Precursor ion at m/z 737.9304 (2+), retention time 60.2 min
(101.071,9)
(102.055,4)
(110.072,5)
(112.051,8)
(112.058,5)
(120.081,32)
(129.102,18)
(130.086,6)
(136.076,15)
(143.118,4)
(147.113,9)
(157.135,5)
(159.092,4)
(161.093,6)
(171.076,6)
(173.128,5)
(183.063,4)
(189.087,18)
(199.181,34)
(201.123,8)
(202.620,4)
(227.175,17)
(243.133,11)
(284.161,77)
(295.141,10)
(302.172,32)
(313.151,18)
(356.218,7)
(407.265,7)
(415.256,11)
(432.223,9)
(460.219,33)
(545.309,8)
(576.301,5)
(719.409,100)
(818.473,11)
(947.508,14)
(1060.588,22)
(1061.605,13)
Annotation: 147.113 (y1 +K), 407.265 (y3 +FI), 719.409 (y6 +PSQ), 818.473 (y7 +V), 947.508 (y8 +E), 1060.588 (y9 +I), 189.087 (b2 +TS), 302.172 (b3 +I), 415.256 (b4 +I), 129.102 (y1-18), 130.086 (y1-17), 171.076 (b2-18), 284.161 (b3-18), 161.093 (a2), 173.128 (internal SI-28), 199.181 (internal II-28), 201.123 (internal SI), 227.175 (internal II), 243.133 (internal IE), 295.141 (internal PSQ-18), 313.151 (internal PSQ), 356.218 (internal IIE), 460.219 (internal PSQF), 101.071 (imm. Q), 102.055 (imm. E), 120.081 (imm. F)
Top candidate: TSIIIEVPSQFIK
Match confidence: 0.99
Modified residues: none; Elemental formula: C69H115N15O20; Monoisotopic mass: 1473.8443 Da; Intensity explained: 85%; Backbone bonds with an ion: 8 of 12; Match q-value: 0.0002

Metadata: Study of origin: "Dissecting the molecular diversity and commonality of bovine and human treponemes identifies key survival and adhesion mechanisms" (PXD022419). Conditions of this sample: organism: Treponema pedis; material: cell pellet. Digested with trypsin. Spectra were acquired on Q Exactive.